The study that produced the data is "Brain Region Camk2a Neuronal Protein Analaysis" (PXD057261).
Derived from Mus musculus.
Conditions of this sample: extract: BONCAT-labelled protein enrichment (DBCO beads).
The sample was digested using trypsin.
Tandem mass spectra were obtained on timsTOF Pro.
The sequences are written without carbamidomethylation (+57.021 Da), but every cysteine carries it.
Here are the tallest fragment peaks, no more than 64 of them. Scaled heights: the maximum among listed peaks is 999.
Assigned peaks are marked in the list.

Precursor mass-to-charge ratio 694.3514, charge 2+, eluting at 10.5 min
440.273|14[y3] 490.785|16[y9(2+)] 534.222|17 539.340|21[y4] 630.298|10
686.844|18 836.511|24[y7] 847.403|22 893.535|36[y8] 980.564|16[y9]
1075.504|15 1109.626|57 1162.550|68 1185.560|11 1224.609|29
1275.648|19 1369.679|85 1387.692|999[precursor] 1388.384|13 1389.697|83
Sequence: YDESGPSIVHRK
Match confidence: 90%
Chemical formula: C60H94N18O20
Matched intensity: 72%
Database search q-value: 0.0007
Neutral mass: 1386.688 Da
Termini: one end was not made by the enzyme
Order taken from the database: Y1-E3, P6-I8, H10-K12